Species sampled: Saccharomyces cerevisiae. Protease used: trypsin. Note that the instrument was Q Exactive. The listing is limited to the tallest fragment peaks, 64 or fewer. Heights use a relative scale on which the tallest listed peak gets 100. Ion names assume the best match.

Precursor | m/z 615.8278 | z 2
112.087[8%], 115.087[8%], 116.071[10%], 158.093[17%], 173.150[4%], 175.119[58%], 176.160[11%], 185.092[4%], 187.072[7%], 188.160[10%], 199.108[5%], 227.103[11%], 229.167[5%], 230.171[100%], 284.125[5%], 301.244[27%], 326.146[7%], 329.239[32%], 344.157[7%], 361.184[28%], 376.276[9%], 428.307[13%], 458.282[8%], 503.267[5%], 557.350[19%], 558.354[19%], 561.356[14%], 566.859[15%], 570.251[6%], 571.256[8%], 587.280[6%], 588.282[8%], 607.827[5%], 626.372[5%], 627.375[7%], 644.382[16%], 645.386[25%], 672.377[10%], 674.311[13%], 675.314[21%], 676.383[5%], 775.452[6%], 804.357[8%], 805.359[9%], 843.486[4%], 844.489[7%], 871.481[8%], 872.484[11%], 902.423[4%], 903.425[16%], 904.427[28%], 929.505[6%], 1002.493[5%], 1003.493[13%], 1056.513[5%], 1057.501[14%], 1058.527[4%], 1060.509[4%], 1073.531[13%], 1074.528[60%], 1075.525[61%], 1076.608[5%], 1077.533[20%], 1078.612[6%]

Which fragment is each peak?
175.119: y1, 361.184: y3, 587.280: y5, 674.311: y6, 902.423: y8, 329.239: b1, 428.307: b2, 557.350: b3, 644.382: b4, 158.093: y1-NH3, 344.157: y3-NH3, 570.251: y5-NH3, 626.372: b4-H2O, 301.244: a1, 284.125: int. PEG, 112.087: R-NH3 immonium, 230.171: whole tag

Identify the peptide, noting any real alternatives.
(+229.16)-VVESPEGER (99%)

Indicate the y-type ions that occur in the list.
y1, y3, y5, y6 and y8.

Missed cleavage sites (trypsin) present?
None were missed.

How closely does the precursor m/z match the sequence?
Calculation gives m/z 615.8300, hence an error of -3.6 ppm.

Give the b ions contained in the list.
b1, b2, b3 and b4.